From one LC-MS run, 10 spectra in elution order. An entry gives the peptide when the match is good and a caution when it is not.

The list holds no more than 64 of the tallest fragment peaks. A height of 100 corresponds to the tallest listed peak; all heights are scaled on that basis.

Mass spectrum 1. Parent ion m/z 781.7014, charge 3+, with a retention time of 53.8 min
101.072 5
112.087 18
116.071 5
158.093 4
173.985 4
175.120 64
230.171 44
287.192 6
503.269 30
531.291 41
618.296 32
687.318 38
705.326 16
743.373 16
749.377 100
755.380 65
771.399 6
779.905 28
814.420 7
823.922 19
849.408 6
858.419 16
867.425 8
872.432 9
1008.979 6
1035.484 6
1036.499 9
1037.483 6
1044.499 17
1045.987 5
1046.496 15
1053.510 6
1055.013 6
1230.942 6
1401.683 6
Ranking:
1. (tmt)-GTDDS(ph)PK(tmt)NSQEDLQDR | 75%
2. (tmt)-GTDDSPK(tmt)NS(ph)QEDLQDR | 10%
Marked peaks, assuming the first: 101.072 = immonium Q, 112.087 = immonium R-NH3, 158.093 = y1-NH3, 175.120 = y1, 230.171 = cleaved tag, 287.192 = b1, 503.269 = b3, 531.291 = y4, 618.296 = b4, 687.318 = b5-H3PO4, 771.399 = y11-NH3^2+, 779.905 = y11^2+, 814.420 = y12-H3PO4^2+

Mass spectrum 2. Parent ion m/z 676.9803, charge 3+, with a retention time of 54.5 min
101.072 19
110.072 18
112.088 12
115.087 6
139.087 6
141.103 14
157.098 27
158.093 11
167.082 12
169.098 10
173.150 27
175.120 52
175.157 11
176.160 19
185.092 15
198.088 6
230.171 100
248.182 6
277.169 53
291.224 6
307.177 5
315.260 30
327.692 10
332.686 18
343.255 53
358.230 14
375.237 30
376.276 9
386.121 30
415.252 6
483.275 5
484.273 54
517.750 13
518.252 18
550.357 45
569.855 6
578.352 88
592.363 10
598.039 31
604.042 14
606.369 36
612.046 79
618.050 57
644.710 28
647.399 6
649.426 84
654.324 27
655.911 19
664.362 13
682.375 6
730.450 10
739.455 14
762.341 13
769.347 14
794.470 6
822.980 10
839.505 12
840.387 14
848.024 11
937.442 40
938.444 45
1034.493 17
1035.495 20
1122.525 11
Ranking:
1. (tmt)-QGS(ph)PTQSPPADTSFGSR | 98%
Calculated mass: 2027.9153 Da
Backbone bonds with an ion: 8 of 16
Marked peaks: 101.072 = immonium Q, 112.088 = immonium R-NH3, 158.093 = y1-NH3, 175.120 = y1, 230.171 = cleaved tag, 358.230 = b1, 415.252 = b2, 484.273 = b3-H3PO4, 517.750 = y10^2+, 654.324 = y6, 682.375 = b5-H3PO4, 762.341 = b5-H2O, 769.347 = y7, 840.387 = y8, 937.442 = y9, 938.444 = y9 M+1, 1034.493 = y10, 1035.495 = y10 M+1

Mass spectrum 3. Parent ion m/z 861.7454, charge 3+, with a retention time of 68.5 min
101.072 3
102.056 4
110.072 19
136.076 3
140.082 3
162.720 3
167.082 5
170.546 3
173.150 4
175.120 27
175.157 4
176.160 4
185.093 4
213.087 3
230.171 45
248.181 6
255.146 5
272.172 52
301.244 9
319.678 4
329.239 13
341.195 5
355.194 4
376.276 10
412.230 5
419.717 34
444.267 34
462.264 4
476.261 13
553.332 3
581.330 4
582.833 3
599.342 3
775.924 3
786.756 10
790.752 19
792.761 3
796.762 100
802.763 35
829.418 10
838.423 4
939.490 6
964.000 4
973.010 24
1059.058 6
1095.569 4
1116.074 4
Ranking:
1. (tmt)-VDHGAEIITQS(ph)PSRSSVAS(ph)PR | 45%
2. (tmt)-VDHGAEIITQSPSRS(ph)SVAS(ph)PR | 15%
3. (tmt)-VDHGAEIITQSPS(ph)RSSVAS(ph)PR | 15%
4. (tmt)-VDHGAEIITQSPSRSS(ph)VAS(ph)PR | 15%
Marked peaks, assuming the first: 101.072 = immonium Q, 102.056 = immonium E, 110.072 = immonium H, 167.082 = internal-PS-H2O, 175.120 = y1, 185.093 = internal-PS, 230.171 = cleaved tag, 255.146 = y2-NH3, 272.172 = y2, 301.244 = a1, 319.678 = b4^2+, 329.239 = b1, 341.195 = y3-H3PO4, 355.194 = b5^2+, 412.230 = y4-H3PO4, 419.717 = b6^2+, 444.267 = b2, 476.261 = b7^2+, 553.332 = a3, 581.330 = b3, 838.423 = b6

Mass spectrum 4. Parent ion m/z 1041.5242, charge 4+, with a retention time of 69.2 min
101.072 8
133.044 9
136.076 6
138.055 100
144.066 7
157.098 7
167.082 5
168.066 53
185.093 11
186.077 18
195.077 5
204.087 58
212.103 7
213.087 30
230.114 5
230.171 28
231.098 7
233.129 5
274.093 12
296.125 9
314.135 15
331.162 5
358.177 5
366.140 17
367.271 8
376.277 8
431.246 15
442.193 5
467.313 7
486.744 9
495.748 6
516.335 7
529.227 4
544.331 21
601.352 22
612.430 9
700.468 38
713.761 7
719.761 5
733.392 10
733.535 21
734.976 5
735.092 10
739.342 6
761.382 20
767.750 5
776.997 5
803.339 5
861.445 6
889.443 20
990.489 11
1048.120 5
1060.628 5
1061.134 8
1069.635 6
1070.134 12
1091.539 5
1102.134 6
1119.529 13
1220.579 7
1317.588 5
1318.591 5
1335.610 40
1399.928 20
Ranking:
1. (tmt)-GGSLGC(cam)QTETDPDTQSPPYM(ox)GATS(ph)PPK(tmt)DK(tmt)K(tmt) | 70%
2. (tmt)-GGSLGC(cam)QTETDPDTQS(ph)PPYM(ox)GATSPPK(tmt)DK(tmt)K(tmt) | 15%
Marked peaks, assuming the first: 101.072 = immonium Q, 133.044 = immonium C(cam), 136.076 = immonium Y, 212.103 = internal-GAT-H2O, 230.114 = internal-GAT, 230.171 = cleaved tag, 296.125 = internal-TDP-H2O, 314.135 = internal-TDP, 358.177 = internal-PPY, 367.271 = y2^2+, 376.277 = y1, 431.246 = b3, 442.193 = internal-PDTQ, 467.313 = y6^3+, 516.335 = a4, 529.227 = internal-PDTQS, 544.331 = b4, 601.352 = b5, 700.468 = y6^2+, 733.392 = a6, 733.535 = y2, 734.976 = y7-H3PO4^2+, 761.382 = b6, 861.445 = a7, 889.443 = b7, 990.489 = b8, 1091.539 = a9, 1119.529 = b9, 1220.579 = b10, 1317.588 = b11-H2O, 1318.591 = b11-NH3, 1335.610 = b11, 1399.928 = y6

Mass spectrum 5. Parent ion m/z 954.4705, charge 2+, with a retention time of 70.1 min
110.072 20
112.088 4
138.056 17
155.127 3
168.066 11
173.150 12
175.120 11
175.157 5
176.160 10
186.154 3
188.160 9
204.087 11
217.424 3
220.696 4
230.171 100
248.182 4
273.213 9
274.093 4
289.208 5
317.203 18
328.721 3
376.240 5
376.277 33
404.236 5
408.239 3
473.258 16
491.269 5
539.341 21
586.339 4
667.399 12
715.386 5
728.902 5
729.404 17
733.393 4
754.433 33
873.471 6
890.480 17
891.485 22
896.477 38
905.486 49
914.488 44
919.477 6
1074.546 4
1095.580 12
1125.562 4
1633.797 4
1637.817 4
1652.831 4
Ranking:
1. (tmt)-SSS(ph)LEGFHSQYK(tmt) | 95%
Calculated mass: 1906.9232 Da
Backbone bonds with an ion: 8 of 11
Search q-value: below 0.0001
Marked peaks: 110.072 = immonium H, 230.171 = cleaved tag, 289.208 = a1, 317.203 = b1, 376.240 = a2, 376.277 = y1, 404.236 = b2, 473.258 = b3-H3PO4, 539.341 = y2, 586.339 = b4-H3PO4, 667.399 = y3, 715.386 = b5-H3PO4, 754.433 = y4, 891.485 = y5, 905.486 = precursor-H3PO4^2+, 919.477 = b7-H3PO4, 1095.580 = y7

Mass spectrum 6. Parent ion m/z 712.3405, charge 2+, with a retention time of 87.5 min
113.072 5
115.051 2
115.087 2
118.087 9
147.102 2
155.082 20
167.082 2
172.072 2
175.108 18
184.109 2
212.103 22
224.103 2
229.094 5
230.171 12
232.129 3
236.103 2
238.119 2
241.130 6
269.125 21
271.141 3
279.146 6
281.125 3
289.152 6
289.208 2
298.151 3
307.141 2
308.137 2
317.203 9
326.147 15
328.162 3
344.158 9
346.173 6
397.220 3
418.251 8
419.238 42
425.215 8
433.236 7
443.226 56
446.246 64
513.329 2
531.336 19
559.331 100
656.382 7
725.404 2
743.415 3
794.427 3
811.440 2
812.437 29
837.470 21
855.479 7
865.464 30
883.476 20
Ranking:
1. (tmt)-SELPSS(ph)APGGGGV | 95%
Calculated mass: 1422.6595 Da
Backbone bonds with an ion: 11 of 12
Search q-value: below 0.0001
Marked peaks: 115.051 = internal-GG, 118.087 = y1, 155.082 = internal-PG, 172.072 = internal-GGG, 175.108 = y2, 212.103 = internal-PGG, 229.094 = internal-GGGG, 230.171 = cleaved tag, 232.129 = y3, 269.125 = internal-PGGG, 271.141 = y4-H2O, 289.152 = y4, 289.208 = a1, 317.203 = b1, 326.147 = internal-PGGGG, 346.173 = y5, 418.251 = a2, 443.226 = y6, 446.246 = b2, 531.336 = a3, 559.331 = b3, 656.382 = b4, 725.404 = b5-H2O, 743.415 = b5, 812.437 = b6-H3PO4, 883.476 = b7-H3PO4

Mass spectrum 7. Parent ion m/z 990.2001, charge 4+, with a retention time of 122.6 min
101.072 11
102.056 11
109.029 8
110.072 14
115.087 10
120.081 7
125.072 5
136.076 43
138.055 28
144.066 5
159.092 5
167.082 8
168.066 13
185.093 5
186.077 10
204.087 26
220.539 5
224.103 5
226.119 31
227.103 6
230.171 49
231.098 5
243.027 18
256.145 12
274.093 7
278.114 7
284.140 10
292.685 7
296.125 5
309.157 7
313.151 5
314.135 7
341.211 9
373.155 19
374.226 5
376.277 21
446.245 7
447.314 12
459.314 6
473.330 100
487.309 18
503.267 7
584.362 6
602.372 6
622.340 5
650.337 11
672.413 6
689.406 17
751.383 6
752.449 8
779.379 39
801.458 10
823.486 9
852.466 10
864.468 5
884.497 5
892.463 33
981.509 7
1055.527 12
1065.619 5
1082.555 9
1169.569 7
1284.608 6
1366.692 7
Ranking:
1. (tmt)-SEGFELYNNSAQNGS(ph)PESPQM(ox)PWTEYSEPK(tmt) | 40%
2. (tmt)-SEGFELYNNSAQNGSPES(ph)PQM(ox)PWTEYSEPK(tmt) | 35%
3. (tmt)-SEGFELYNNS(ph)AQNGSPESPQM(ox)PWTEYSEPK(tmt) | 15%
Marked peaks, assuming the first: 101.072 = immonium Q, 102.056 = immonium E, 120.081 = immonium F, 136.076 = immonium Y, 159.092 = immonium W, 167.082 = internal-SP-H2O, 185.093 = internal-SP, 226.119 = internal-PQ, 227.103 = internal-PE, 230.171 = cleaved tag, 231.098 = internal-TE, 256.145 = internal-PW-CO, 278.114 = internal-YN, 284.140 = internal-PW, 292.685 = y3-H2O^2+, 296.125 = internal-PES-H2O, 313.151 = internal-SPQ, 314.135 = internal-PES, 373.155 = internal-PQM(ox), 376.277 = y1, 446.245 = b2, 473.330 = y2, 503.267 = b3, 584.362 = y3-H2O, 602.372 = y3, 622.340 = a4, 650.337 = b4, 689.406 = y4, 751.383 = a5, 779.379 = b5, 852.466 = y5, 864.468 = a6, 892.463 = b6, 981.509 = y6, 1055.527 = b7, 1082.555 = y7, 1169.569 = b8

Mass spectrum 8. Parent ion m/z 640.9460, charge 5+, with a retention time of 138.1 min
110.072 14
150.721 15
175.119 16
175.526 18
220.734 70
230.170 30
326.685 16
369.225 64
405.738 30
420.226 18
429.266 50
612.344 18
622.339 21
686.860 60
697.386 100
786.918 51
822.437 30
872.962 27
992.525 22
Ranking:
1. (tmt)-AAGPGNLVLPGS(ph)LTASLEC(cam)VK(tmt)EEPPR | 85%
Calculated mass: 3199.6718 Da
Backbone bonds with an ion: 9 of 25
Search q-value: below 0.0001
Marked peaks: 175.119 = y1, 230.170 = cleaved tag, 369.225 = y3, 429.266 = b3, 622.339 = y8^2+, 686.860 = y9^2+, 697.386 = b6, 786.918 = y11^2+, 822.437 = y12^2+, 872.962 = y13^2+, 992.525 = y16-H3PO4^2+

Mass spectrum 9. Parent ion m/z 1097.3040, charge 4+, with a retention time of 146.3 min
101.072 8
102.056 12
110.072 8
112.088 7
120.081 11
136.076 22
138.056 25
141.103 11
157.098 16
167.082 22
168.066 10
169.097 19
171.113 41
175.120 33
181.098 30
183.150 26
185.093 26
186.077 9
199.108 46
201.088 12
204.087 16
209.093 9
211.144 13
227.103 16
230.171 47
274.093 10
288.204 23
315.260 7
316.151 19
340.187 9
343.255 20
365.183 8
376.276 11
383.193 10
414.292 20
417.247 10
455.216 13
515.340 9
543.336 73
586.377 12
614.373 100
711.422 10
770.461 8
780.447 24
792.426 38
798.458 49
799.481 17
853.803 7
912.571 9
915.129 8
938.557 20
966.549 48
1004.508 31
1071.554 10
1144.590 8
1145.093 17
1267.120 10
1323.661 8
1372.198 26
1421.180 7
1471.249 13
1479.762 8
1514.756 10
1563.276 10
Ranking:
1. (tmt)-LAEAPSPAPTPSPTPLEDFGLQTSASPGRLS(ph)PDFVEELR | 45%
2. (tmt)-LAEAPSPAPTPSPTPLEDFGLQTSAS(ph)PGRLSPDFVEELR | 15%
3. (tmt)-LAEAPSPAPT(ph)PSPTPLEDFGLQTSASPGRLSPDFVEELR | 10%
4. (tmt)-LAEAPSPAPTPS(ph)PTPLEDFGLQTSASPGRLSPDFVEELR | 10%
Marked peaks, assuming the first: 101.072 = immonium Q, 102.056 = immonium E, 112.088 = immonium R-NH3, 120.081 = immonium F, 141.103 = internal-AP-CO, 157.098 = internal-PS-CO, 167.082 = internal-PS-H2O, 169.097 = internal-AP, 171.113 = internal-GL, 175.120 = y1, 181.098 = internal-PT-H2O, 183.150 = internal-PL-CO, 185.093 = internal-PS, 199.108 = internal-PT, 201.088 = internal-AE, 211.144 = internal-PL, 230.171 = cleaved tag, 288.204 = y2, 315.260 = a1, 340.187 = internal-PLE, 343.255 = b1, 383.193 = internal-PTPS, 414.292 = b2, 417.247 = y3, 455.216 = internal-PLED, 515.340 = a3, 543.336 = b3, 586.377 = a4, 614.373 = b4, 711.422 = b5, 770.461 = a6, 780.447 = b6-H2O, 792.426 = y6, 798.458 = b6, 938.557 = a8, 966.549 = b8, 1004.508 = y8, 1144.590 = y21-H3PO4^2+, 1145.093 = y21-H3PO4^2+ M+1

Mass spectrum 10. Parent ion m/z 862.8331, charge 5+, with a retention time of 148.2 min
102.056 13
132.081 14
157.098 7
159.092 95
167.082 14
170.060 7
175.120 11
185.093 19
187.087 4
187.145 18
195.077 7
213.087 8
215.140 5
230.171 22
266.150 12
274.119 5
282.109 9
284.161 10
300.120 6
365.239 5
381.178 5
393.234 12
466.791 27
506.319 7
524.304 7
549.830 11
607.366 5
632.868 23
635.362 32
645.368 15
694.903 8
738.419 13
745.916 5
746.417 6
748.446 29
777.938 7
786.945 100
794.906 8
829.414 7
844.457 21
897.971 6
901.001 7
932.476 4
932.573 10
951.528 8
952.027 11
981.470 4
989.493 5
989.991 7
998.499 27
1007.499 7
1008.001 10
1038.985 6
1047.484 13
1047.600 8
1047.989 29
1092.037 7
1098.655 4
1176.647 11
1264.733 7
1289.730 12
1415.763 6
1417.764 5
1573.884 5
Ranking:
1. (tmt)-YLELPPRPS(ph)PESSESDWETLDPSVLEDASLK(tmt)ER | 99%
Calculated mass: 4309.1085 Da
Backbone bonds with an ion: 18 of 32
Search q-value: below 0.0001
Marked peaks: 102.056 = immonium E, 157.098 = internal-PS-CO, 159.092 = immonium W, 167.082 = internal-PS-H2O, 175.120 = y1, 185.093 = internal-PS, 187.145 = internal-TL-CO, 213.087 = internal-DP, 215.140 = internal-TL, 230.171 = cleaved tag, 266.150 = internal-PSV-H2O, 282.109 = internal-DPS-H2O, 284.161 = internal-PSV, 300.120 = internal-DPS, 365.239 = a1, 393.234 = b1, 466.791 = y6^2+, 506.319 = b2, 524.304 = y7^2+, 549.830 = b7^2+, 607.366 = a3, 632.868 = b9-H3PO4^2+, 635.362 = b3, 645.368 = y9^2+, 694.903 = y10^2+, 738.419 = y11^2+, 745.916 = b11-H3PO4^2+, 746.417 = b11-H3PO4^2+ M+1, 748.446 = b4, 777.938 = y12-H2O^2+, 786.945 = y12^2+, 794.906 = b11^2+, 829.414 = b12-H2O^2+, 844.457 = y13^2+, 901.001 = y14^2+, 932.573 = y6, 951.528 = y15^2+, 952.027 = y15^2+ M+1, 981.470 = b15-NH3^2+, 998.499 = b16-H3PO4^2+, 1047.484 = b16^2+, 1047.600 = y7, 1047.989 = b16^2+ M+1, 1098.655 = b7, 1176.647 = y8, 1264.733 = b9-H3PO4, 1289.730 = y9

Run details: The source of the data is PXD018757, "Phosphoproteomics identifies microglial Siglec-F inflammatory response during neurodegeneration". Sample: Mus musculus. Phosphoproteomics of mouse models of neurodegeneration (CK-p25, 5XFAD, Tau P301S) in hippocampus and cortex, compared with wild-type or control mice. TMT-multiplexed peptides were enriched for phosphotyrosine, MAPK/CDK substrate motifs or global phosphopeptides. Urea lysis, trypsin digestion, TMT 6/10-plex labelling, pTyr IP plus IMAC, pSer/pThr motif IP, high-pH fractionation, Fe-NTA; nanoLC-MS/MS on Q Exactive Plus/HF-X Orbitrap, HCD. Experimental condition: method: TMT labelled, phosphopeptide enrichment, LC-MS/MS. Enzymatic digestion was performed using trypsin. Note that fragmentation was by HCD.